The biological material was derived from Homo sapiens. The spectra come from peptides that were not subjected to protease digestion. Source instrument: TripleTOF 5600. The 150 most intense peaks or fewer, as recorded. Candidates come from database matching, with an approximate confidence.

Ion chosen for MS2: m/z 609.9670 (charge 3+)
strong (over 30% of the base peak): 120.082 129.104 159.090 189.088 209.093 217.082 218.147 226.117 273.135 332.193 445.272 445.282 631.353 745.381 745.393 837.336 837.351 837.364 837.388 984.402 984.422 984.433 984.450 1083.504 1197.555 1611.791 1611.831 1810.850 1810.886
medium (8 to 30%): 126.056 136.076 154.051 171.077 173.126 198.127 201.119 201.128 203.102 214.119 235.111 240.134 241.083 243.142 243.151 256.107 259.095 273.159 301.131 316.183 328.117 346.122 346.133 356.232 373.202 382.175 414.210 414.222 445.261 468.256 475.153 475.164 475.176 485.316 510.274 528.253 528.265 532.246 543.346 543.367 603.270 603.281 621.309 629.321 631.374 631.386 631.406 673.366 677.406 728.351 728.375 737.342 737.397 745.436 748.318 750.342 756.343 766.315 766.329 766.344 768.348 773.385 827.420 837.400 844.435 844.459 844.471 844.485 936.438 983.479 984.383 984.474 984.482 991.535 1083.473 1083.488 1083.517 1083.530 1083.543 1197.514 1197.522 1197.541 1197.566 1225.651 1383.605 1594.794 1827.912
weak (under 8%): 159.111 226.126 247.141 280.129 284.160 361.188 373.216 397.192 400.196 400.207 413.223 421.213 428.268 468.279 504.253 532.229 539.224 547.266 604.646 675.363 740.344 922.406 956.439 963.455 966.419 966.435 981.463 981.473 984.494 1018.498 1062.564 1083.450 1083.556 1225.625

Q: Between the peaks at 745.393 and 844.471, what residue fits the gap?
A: Difference 99.078, in line with valine (V) (residue mass 99.068).

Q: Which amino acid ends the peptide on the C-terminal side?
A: A = alanine.

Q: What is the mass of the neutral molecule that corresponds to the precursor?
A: The m/z less the proton mass (1.00728), all multiplied by 3, is 1826.879 Da.

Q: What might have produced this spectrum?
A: SEEEKYAFVNWINKA 99%

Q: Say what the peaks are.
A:
218.147 → y2
332.193 → y3
445.272 → y4
631.353 → y5
316.183 → y5^2+
745.393 → y6
373.202 → y6^2+
844.471 → y7
991.535 → y8
1062.564 → y9
1225.651 → y10
1611.831 → y13
217.082 → b2
346.122 → b3
475.164 → b4
603.270 → b5
766.329 → b6
837.364 → b7
984.433 → b8
1083.504 → b9
1197.541 → b10
1383.605 → b11
728.375 → y6-NH3
414.222 → y7-NH3^2+
1594.794 → y13-NH3
328.117 → b3-H2O
748.318 → b6-H2O
966.419 → b8-H2O
740.344 → b12-NH3^2+
189.088 → a2
956.439 → a8
356.232 → internal-INK
361.188 → internal-FVN
382.175 → internal-YAF
400.196 → internal-VNW
510.274 → internal-KYAF
528.253 → internal-NWIN
547.266 → internal-FVNW
120.082 → immonium F
136.076 → immonium Y
159.090 → immonium W